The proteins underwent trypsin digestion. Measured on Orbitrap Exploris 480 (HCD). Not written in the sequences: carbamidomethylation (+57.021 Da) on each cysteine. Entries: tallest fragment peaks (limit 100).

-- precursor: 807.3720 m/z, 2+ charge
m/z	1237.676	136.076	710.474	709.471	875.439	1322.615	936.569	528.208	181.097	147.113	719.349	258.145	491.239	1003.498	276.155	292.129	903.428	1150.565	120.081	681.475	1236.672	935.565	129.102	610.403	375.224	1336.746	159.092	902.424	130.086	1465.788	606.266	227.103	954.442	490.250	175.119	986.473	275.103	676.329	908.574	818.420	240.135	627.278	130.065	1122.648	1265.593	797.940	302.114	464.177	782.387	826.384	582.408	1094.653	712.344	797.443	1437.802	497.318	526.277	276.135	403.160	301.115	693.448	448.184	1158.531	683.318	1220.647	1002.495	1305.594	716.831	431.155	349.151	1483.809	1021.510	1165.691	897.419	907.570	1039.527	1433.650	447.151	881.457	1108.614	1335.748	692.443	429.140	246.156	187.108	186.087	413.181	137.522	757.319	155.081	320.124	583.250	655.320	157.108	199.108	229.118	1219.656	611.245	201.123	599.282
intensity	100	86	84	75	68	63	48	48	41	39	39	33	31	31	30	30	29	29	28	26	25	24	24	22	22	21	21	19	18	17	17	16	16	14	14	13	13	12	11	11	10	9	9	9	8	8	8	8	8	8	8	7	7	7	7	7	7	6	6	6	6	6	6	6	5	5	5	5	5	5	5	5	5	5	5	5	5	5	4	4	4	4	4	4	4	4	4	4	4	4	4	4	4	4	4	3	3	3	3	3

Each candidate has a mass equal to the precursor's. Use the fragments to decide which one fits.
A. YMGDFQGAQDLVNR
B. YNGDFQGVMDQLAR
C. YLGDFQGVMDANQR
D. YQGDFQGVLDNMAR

Choice D, YQGDFQGVLDNMAR. Matched fragment ions of the b and y series: 1 for A, 2 for B, 1 for C and 15 for D.

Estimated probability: 99%
Explained peaks: immonium Y at 136.076 | y8+ at 875.439 | y12+ at 1322.615 | y6+ at 719.349 | y4+ at 491.239 | y9+ at 1003.498 | b2+ at 292.129 | y10+ at 1150.565 | immonium F at 120.081 | y5+ at 606.266 | y1+ at 175.119 | y9-NH3+ at 986.473 | b2-NH3+ at 275.103 | y7+ at 818.420 | y11+ at 1265.593 | b4+ at 464.177 | internal-QGD at 301.115 | internal-QGDF at 448.184 | y12-NH3+ at 1305.594 | y13-H2O++ at 716.831 | b3+ at 349.151 | y13-NH3+ at 1433.650 | b4-NH3+ at 447.151 | y2+ at 246.156 | internal-GDF at 320.124 | a5+ at 583.250 | y1-H2O+ at 157.108 | b5+ at 611.245
Further peaks fit a co-eluting peptide: RGIAVIVPEWDVEK [z=2] - y1+ at 147.113 | y2+ at 276.155 | y3+ at 375.224 | y4+ at 490.250 | b5+ at 497.318 | b6+ at 610.403 | y5+ at 676.329 | b7+ at 709.471 | y7+ at 902.424 | b9+ at 935.565 | b11+ at 1236.672 | b12+ at 1335.748